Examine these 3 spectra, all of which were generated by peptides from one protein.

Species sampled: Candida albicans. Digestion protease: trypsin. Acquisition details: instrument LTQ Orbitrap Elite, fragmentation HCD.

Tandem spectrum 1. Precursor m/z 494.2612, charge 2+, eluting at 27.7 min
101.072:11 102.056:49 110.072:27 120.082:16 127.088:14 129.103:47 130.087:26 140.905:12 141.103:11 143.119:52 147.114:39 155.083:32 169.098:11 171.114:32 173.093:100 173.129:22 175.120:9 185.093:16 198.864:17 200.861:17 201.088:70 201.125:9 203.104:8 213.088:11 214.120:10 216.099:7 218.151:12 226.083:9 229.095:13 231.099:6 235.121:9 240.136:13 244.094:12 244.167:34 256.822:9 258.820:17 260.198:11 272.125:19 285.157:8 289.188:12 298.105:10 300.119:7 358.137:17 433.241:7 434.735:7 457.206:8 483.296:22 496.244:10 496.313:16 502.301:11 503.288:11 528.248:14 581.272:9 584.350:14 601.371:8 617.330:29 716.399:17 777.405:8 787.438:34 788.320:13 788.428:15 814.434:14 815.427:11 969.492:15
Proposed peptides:
  AEAVNNEIK (confidence 99%)
Peaks accounted for:
101.072 11 ?
102.056 49 imm(E)
110.072 27 ?
120.082 16 ?
127.088 14 ?
129.103 47 y1-H2O
130.087 26 y1-NH3
140.905 12 ?
141.103 11 ?
143.119 52 ?
147.114 39 y1
155.083 32 ?
169.098 11 ?
171.114 32 ?
173.093 100 a2
173.129 22 ?
175.120 9 ?
185.093 16 ?
198.864 17 ?
200.861 17 ?
201.088 70 b2
201.125 9 ?
203.104 8 ?
213.088 11 ?
214.120 10 ?
216.099 7 ?
218.151 12 ?
226.083 9 ?
229.095 13 ?
231.099 6 ?
235.121 9 ?
240.136 13 ?
244.094 12 ?
244.167 34 ?
256.822 9 ?
258.820 17 ?
260.198 11 y2
272.125 19 b3
285.157 8 int AVN
289.188 12 ?
298.105 10 ?
300.119 7 ?
358.137 17 int NNE
433.241 7 ?
434.735 7 ?
457.206 8 int VNNE
483.296 22 ?
496.244 10 ?
496.313 16 ?
502.301 11 ?
503.288 11 y4
528.248 14 ?
581.272 9 b6-H2O
584.350 14 ?
601.371 8 ?
617.330 29 y5
716.399 17 y6
777.405 8 ?
787.438 34 y7
788.320 13 ?
788.428 15 ?
814.434 14 ?
815.427 11 ?
969.492 15 ?

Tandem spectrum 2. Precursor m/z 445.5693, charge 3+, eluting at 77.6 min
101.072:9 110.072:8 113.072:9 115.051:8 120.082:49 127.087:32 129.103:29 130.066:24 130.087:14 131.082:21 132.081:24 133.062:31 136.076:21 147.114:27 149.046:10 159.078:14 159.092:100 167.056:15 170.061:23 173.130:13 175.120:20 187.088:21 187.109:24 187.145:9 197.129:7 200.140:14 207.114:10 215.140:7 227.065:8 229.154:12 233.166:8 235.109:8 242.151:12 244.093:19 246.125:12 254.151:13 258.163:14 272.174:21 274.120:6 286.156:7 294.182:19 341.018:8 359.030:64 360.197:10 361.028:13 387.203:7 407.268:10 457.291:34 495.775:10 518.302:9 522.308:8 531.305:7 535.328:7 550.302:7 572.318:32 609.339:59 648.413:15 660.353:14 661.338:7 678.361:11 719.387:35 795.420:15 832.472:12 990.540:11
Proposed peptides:
  ASWGTLFN[Deamidated]GKPR (confidence 99%)
Peaks accounted for:
101.072 9 ?
110.072 8 ?
113.072 9 ?
115.051 8 ?
120.082 49 imm(F)
127.087 32 ?
129.103 29 ?
130.066 24 ?
130.087 14 ?
131.082 21 a2
132.081 24 ?
133.062 31 ?
136.076 21 ?
147.114 27 ?
149.046 10 ?
159.078 14 b2
159.092 100 imm(W)
167.056 15 ?
170.061 23 ?
173.130 13 ?
175.120 20 y1
187.088 21 ?
187.109 24 ?
187.145 9 ?
197.129 7 ?
200.140 14 ?
207.114 10 ?
215.140 7 ?
227.065 8 ?
229.154 12 ?
233.166 8 ?
235.109 8 ?
242.151 12 ?
244.093 19 ?
246.125 12 ?
254.151 13 ?
258.163 14 ?
272.174 21 y2
274.120 6 ?
286.156 7 ?
294.182 19 ?
341.018 8 ?
359.030 64 ?
360.197 10 y6++
361.028 13 ?
387.203 7 ?
407.268 10 ?
457.291 34 y4
495.775 10 y9++
518.302 9 ?
522.308 8 ?
531.305 7 ?
535.328 7 ?
550.302 7 ?
572.318 32 y5
609.339 59 ?
648.413 15 ?
660.353 14 ?
661.338 7 ?
678.361 11 ?
719.387 35 y6
795.420 15 ?
832.472 12 y7
990.540 11 y9

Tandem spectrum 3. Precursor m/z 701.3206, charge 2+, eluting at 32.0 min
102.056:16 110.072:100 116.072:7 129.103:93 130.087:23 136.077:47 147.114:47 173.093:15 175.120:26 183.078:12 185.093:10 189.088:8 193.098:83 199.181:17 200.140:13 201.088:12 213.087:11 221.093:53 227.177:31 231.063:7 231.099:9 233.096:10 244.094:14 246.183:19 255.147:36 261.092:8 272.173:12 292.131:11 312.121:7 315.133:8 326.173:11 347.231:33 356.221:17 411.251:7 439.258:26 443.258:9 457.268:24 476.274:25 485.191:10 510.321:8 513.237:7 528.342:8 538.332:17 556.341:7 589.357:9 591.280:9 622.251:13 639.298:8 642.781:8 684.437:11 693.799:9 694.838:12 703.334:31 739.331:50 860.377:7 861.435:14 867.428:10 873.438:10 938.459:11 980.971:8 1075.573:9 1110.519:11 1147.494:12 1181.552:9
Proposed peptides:
  GYAGDAKPEEEHV (confidence 99%)
Peaks accounted for:
102.056 16 imm(E)
110.072 100 imm(H)
116.072 7 ?
129.103 93 ?
130.087 23 ?
136.077 47 imm(Y)
147.114 47 ?
173.093 15 ?
175.120 26 ?
183.078 12 ?
185.093 10 ?
189.088 8 ?
193.098 83 a2
199.181 17 ?
200.140 13 ?
201.088 12 ?
213.087 11 ?
221.093 53 b2
227.177 31 ?
231.063 7 ?
231.099 9 ?
233.096 10 ?
244.094 14 int AGD
246.183 19 ?
255.147 36 y2
261.092 8 ?
272.173 12 ?
292.131 11 b3
312.121 7 ?
315.133 8 int AGDA
326.173 11 ?
347.231 33 ?
356.221 17 ?
411.251 7 ?
439.258 26 ?
443.258 9 ?
457.268 24 ?
476.274 25 ?
485.191 10 int PEEE
510.321 8 ?
513.237 7 y4
528.342 8 ?
538.332 17 ?
556.341 7 ?
589.357 9 ?
591.280 9 y11++
622.251 13 int PEEEH
639.298 8 ?
642.781 8 b12++
684.437 11 ?
693.799 9 ?
694.838 12 ?
703.334 31 ?
739.331 50 y6
860.377 7 ?
861.435 14 ?
867.428 10 y7
873.438 10 ?
938.459 11 y8
980.971 8 ?
1075.573 9 ?
1110.519 11 y10
1147.494 12 b11
1181.552 9 y11

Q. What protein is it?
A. Hgt7p (HGT7, A0A1D8PG81).

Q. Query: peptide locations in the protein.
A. AEAVNNEIK (12-20), ASWGTLFNGKPR (290-301), GYAGDAKPEEEHV (534-546).

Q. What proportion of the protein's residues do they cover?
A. The peptides cover 34 of the 546 residues, i.e. 6%.